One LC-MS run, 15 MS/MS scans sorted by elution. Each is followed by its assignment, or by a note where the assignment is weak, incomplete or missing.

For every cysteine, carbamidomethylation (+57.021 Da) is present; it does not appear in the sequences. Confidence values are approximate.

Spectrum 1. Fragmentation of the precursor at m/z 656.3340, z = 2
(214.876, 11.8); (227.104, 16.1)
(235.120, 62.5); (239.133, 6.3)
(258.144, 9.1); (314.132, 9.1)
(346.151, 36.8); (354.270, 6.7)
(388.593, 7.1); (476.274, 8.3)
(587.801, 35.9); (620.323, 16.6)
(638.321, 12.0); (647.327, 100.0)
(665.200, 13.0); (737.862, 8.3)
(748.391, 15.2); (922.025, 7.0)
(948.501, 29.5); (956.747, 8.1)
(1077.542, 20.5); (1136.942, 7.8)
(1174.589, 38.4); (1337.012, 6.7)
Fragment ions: y3 476.274, y5 620.323, y6 748.391, y8 948.501, y9 1077.542, y10 1174.589, y10++ 587.801, b2 235.120, y2-H2O 258.144, b3-H2O 346.151, prec-H2O++ 647.327, PE internal 227.104, PES internal 314.132
First choice: HPESIQGSK(lac)EK
Confidence: 0.85
Alternatives: other (confidence 0.15)
PTMs: lactylation on K9; Formula: C55H90N16O21; Precursor mass error: +5.2 ppm

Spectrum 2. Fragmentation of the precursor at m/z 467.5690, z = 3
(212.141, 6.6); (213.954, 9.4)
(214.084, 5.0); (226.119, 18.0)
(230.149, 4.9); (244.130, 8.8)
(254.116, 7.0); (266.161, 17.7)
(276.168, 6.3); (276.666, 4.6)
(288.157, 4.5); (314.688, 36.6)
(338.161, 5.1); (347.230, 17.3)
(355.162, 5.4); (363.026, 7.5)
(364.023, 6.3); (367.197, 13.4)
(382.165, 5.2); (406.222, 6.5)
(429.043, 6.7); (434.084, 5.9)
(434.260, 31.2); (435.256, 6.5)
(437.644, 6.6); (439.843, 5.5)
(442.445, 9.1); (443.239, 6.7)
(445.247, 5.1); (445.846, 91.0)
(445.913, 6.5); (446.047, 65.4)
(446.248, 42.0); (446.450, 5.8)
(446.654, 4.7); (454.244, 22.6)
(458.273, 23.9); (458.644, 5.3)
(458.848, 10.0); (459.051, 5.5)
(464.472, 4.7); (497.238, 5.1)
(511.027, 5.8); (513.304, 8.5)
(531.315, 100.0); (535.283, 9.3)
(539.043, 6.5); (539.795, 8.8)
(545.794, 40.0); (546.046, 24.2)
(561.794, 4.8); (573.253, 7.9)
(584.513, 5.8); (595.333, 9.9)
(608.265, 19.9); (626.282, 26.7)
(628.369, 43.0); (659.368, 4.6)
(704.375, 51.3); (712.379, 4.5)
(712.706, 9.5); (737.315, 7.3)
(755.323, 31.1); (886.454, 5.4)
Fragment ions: y2 347.230, y3 434.260, y4 531.315, y4++ 266.161, y5 628.369, y5++ 314.688, y7 886.454, y4-H2O 513.304, b3-H2O 254.116, b5-H2O 497.238, b6-H2O 626.282, b7-H2O 755.323, a3 244.130
First choice: EAADKEEPPSK(lac)K
Confidence: 0.40
Alternatives: other (confidence 0.60)

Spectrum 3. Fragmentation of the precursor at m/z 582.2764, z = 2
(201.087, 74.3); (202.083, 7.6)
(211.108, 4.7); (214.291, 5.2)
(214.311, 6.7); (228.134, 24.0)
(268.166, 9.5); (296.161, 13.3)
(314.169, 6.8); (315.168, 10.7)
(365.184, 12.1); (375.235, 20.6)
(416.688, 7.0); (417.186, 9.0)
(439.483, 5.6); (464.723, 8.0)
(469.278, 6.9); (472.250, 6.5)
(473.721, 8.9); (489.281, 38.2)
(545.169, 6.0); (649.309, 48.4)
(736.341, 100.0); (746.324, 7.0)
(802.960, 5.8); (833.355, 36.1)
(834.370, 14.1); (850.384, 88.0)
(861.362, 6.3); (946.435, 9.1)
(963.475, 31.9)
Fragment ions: y2 375.235, y3 489.281, y4 649.309, y5 736.341, y6 850.384, y7 963.475, b2 201.087, b3 314.169, y3-NH3 472.250, y6-NH3 833.355, y6-H2O++ 416.688, y6-NH3++ 417.186, y7-NH3 946.435, y7-NH3++ 473.721, b3-H2O 296.161, NS internal 202.083, LN internal 228.134, NK(lac) internal 315.168
First choice: EALNSCNK(lac)R
Confidence: 0.75
Alternatives: other (confidence 0.25)

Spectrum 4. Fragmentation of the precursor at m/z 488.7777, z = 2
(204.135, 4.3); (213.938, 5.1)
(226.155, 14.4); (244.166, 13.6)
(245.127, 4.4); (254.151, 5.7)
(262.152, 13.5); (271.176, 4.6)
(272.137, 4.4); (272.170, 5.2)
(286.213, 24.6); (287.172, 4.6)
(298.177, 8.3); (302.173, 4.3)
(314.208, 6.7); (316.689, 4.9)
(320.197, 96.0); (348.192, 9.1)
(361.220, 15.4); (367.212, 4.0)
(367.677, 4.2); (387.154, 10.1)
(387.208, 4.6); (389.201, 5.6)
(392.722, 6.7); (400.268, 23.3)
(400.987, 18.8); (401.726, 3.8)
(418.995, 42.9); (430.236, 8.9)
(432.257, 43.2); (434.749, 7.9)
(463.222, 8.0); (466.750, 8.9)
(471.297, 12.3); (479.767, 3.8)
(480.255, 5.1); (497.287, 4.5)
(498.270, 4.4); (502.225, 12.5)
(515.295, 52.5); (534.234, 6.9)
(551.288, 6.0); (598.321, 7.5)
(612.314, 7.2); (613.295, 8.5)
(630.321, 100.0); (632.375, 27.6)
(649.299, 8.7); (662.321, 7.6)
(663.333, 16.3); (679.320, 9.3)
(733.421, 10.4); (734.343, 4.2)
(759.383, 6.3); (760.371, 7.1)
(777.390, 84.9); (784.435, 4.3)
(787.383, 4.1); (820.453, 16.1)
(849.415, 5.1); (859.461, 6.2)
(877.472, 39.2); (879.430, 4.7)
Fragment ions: y2 262.152, y3 361.220, y4 432.257, y5 632.375, y5++ 316.689, y6 733.421, y6++ 367.212, y7 820.453, y8 877.472, y2-NH3 245.127, y8-H2O 859.461, y8-H2O++ 430.236, b6-H2O 598.321, prec-H2O++ 479.767, STK(lac) internal 389.201
First choice: VGSTK(lac)AVSR
Confidence: 0.75
Alternatives: other (confidence 0.25)

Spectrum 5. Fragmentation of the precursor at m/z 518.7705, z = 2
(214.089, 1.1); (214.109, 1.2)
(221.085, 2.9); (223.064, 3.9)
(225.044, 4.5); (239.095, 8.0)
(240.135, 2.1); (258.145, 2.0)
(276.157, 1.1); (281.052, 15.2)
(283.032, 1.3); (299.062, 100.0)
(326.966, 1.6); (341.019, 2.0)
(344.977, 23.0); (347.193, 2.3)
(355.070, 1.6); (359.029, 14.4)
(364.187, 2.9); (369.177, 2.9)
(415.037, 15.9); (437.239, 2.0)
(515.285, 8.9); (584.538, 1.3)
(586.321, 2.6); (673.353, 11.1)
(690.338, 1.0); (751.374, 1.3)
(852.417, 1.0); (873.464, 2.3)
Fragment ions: y2 276.157, y3 347.193, y5 515.285, y5++ 258.145, y6 586.321, y7 673.353, y8 873.464, y8++ 437.239, b2 364.187
First choice: YK(lac)SAPAAEK
Confidence: 0.40
Alternatives: other (confidence 0.60)

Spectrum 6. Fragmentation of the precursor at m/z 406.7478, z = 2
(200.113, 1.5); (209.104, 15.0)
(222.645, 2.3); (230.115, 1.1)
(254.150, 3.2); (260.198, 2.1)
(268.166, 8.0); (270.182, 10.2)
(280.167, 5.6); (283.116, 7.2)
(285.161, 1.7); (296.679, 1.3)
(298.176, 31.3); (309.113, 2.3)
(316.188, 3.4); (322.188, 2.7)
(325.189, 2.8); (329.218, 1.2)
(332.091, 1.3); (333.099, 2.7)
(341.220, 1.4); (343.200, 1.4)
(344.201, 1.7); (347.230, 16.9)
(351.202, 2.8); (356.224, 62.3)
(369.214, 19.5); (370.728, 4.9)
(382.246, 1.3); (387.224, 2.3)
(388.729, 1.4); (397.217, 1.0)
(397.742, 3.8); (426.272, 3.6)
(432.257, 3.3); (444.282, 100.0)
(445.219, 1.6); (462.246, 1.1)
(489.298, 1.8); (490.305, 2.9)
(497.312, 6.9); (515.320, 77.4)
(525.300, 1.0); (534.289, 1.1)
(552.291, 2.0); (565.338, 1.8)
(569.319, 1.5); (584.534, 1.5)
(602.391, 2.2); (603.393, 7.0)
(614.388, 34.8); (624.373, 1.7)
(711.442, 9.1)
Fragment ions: y2 347.230, y3 444.282, y4 515.320, y5 614.388, y6 711.442, y6++ 356.224, b3 298.176, b4 369.214, y2-H2O 329.218, y3-H2O 426.272, y4-H2O 497.312, b3-H2O 280.167, b4-H2O 351.202, a3 270.182, a4 341.220, prec-H2O++ 397.742, PVA internal 268.166, PVAPK(lac) internal 565.338
First choice: TPVAPK(lac)K
Confidence: 0.50
Alternatives: TPVAPKK(lac) (confidence 0.25); other (confidence 0.25)
The fragments leave the site open.

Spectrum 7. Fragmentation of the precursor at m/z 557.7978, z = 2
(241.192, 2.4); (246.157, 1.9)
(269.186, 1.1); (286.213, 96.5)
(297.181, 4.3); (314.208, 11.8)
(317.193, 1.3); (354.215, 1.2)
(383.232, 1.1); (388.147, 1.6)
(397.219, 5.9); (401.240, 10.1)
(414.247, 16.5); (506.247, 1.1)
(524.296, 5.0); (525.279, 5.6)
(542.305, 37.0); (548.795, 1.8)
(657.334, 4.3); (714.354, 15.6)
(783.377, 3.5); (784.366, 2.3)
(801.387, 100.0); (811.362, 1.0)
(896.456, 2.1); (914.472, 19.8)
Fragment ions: y2 246.157, y3 317.193, y4 414.247, y5 542.305, y6 657.334, y7 714.354, y8 801.387, y9 914.472, b2 314.208, b3 401.240, y4-NH3 397.219, y5-NH3 525.279, y8-H2O 783.377, y8-NH3 784.366, y9-H2O 896.456, b2-NH3 297.181, b3-H2O 383.232, a2 286.213, prec-H2O++ 548.795, SGDQ internal 388.147
First choice: K(lac)LSGDQPAAR
Confidence: 0.75
Alternatives: other (confidence 0.25)

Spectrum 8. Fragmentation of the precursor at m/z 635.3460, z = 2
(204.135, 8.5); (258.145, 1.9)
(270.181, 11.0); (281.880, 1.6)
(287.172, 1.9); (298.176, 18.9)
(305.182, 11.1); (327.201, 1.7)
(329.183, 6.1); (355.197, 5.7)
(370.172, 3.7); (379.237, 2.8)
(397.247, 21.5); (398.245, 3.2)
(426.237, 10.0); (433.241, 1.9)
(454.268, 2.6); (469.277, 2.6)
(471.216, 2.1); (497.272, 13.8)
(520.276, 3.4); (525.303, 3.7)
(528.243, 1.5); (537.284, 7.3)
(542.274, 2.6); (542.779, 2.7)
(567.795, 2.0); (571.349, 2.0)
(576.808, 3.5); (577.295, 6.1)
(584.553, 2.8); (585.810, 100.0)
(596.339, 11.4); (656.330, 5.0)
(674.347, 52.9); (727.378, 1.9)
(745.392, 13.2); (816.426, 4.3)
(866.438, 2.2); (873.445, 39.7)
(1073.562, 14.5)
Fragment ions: y2 204.135, y3 305.182, y4 433.241, y5 520.276, y6 577.295, y7 674.347, y8 745.392, y9 816.426, y10 873.445, y11 1073.562, y11++ 537.284, y12++ 585.810, b3 397.247, b4 454.268, b5 525.303, b6 596.339, y3-H2O 287.172, y7-H2O 656.330, y8-H2O 727.378, y12-H2O++ 576.808, b3-H2O 379.237, K(lac)G internal 258.145, PK(lac)-CO internal 270.181, PK(lac) internal 298.176, K(lac)GA internal 329.183, PK(lac)G internal 355.197, PGSQ internal 370.172, PK(lac)GA internal 426.237, PK(lac)GAA internal 497.272, PGSQTG internal 528.243
First choice: VPK(lac)GAAPGSQTGK
Confidence: 0.90
PTMs: lactylation on K3; Formula: C54H92N16O19; Precursor mass error: +3.9 ppm

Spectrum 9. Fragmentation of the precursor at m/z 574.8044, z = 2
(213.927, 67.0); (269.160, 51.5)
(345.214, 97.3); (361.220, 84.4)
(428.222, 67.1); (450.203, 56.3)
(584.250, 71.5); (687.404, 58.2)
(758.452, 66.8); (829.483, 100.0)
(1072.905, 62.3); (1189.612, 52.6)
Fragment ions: y3 345.214, y6 687.404, y7 758.452, y8 829.483
First choice: TAM(ox)AAAK(lac)APTK
Confidence: 0.40
Alternatives: other (confidence 0.60)

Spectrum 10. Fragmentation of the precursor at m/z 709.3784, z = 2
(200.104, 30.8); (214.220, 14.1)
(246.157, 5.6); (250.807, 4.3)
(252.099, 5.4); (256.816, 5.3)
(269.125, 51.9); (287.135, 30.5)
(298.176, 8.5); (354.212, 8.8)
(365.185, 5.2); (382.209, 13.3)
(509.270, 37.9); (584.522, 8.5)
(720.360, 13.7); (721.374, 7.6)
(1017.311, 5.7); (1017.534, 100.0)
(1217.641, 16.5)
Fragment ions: y2 246.157, y7 720.360, y9 1017.534, y9++ 509.270, y11 1217.641, b2 200.104, b3 287.135, b3-H2O 269.125, b4-H2O 382.209, PK(lac) internal 298.176
First choice: AQSLPK(lac)TSASQAR with an M+1 precursor
Confidence: 0.40
Alternatives: other (confidence 0.60)

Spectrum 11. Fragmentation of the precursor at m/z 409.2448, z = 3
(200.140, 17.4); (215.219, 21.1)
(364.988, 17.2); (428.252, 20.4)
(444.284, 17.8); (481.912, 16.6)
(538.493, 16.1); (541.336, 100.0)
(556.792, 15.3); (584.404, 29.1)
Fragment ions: y3 444.284, y4 541.336, y7++ 428.252, AK internal 200.140
First choice: GSILDAKPPK(lac)K
Confidence: 0.35
Alternatives: other (confidence 0.65)

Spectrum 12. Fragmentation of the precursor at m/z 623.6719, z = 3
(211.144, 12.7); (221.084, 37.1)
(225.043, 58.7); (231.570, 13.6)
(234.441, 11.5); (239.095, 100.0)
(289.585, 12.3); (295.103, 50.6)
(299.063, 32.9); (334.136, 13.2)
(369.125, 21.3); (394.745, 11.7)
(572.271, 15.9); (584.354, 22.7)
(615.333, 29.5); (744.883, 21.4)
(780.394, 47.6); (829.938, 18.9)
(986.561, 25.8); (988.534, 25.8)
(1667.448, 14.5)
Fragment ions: y5 615.333, y9 988.534, y14++ 744.883, y15++ 780.394, y16++ 829.938, b2 211.144
First choice: IPVAGGDK(lac)AASSKPEEIK
Confidence: 0.35
Alternatives: other (confidence 0.65)

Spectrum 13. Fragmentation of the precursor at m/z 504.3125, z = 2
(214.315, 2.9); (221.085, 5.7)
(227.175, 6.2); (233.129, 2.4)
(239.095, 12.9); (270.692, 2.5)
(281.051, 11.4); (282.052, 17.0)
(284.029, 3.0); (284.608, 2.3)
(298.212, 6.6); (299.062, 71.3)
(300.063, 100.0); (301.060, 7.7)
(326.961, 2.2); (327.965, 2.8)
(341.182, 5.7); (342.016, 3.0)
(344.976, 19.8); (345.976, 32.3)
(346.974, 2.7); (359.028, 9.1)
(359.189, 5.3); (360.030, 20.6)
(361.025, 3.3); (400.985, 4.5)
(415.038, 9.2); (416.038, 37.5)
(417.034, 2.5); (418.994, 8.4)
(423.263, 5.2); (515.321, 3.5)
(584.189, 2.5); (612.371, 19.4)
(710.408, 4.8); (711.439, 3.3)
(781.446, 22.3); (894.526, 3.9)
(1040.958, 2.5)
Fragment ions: y3 423.263, y5 710.408, y6 781.446, y7 894.526, b2 227.175, b3 298.212
First choice: ILASK(lac)YLK
Confidence: 0.35
Alternatives: other (confidence 0.65)

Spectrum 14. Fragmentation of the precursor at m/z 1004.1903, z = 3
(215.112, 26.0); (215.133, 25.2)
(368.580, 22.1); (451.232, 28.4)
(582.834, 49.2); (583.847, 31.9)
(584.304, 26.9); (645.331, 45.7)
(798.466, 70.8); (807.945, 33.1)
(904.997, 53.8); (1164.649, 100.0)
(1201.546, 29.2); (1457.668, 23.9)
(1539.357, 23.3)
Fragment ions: y7 798.466, y11 1164.649, y11++ 582.834, y15++ 807.945, y17++ 904.997, b15 1201.546, PPPPQQ internal 645.331
First choice: GPPGGAGEGGPPAQAPPPPQQPPTAPPSGLK(lac)K with an M+1 precursor
Confidence: 0.30
Alternatives: GPPGGAGEGGPPAQAPPPPQQPPTAPPSGLKK(lac) with an M+1 precursor (confidence 0.10); other (confidence 0.60)
The fragments leave the site open.

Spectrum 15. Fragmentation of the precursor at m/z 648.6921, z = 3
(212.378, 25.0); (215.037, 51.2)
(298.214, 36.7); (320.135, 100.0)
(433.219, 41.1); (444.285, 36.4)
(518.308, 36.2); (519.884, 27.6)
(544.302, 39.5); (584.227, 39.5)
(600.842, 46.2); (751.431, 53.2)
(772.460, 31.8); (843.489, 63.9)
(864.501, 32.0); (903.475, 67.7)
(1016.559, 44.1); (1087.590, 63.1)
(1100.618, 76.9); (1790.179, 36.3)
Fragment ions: y3 444.285, y7 903.475, y8 1016.559, y9 1087.590, y9++ 544.302, y10++ 600.842, ALI internal 298.214
First choice: ETLESALIALDSEKPK(lac)K
Confidence: 0.35
Alternatives: other (confidence 0.65)

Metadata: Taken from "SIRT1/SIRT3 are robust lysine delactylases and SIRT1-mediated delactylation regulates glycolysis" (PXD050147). organism=Homo sapiens. Conditions of this sample: strain: HepG2; material: cells; health: hepatoblastoma; genotype: SIRT1 knockout; extract: lysine lactylation peptide enrichment (pan anti-Kla). Enzyme used for proteolysis: trypsin. Mass spectrometer: Q Exactive HF. Fragmentation method: HCD.